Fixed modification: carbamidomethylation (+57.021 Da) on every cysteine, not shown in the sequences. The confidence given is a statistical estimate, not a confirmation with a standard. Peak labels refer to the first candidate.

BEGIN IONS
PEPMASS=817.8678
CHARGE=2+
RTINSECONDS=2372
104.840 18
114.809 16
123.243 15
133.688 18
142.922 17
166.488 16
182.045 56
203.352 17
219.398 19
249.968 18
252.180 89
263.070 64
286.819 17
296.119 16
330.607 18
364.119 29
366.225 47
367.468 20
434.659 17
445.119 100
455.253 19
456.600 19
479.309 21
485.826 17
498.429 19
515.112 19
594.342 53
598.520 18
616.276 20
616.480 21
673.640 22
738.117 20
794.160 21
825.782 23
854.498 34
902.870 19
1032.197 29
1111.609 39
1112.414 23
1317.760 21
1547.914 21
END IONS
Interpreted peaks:
252.18 → y2 +PK(+8.01)
366.23 → y3 +N
479.31 → y4 +L
594.34 → y5 +D
854.50 → y7 +FI
1111.61 → y9 +QE
263.07 → b2 +DM(+15.99)
364.12 → b3 +T
Suggested sequence: DM(+15.99)TCQEFIDLNPK(+8.01)
Certainty: 99%
Close rivals: n/a
Modifications: oxidation on M2 and a heavy SILAC label on K13; Chemical formula: C62[13C]6H107N15[15N]2O25S2; Monoisotopic mass: 1633.7207 Da; Protein: Acid stress chaperone HdeB (hdeB, P0AET2); Observed mass: 1633.721 Da

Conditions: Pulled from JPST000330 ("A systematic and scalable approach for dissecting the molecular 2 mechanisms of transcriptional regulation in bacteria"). organism=Escherichia coli. Proteins were digested with trypsin. MS/MS on LTQ Orbitrap Elite, fragmentation by HCD.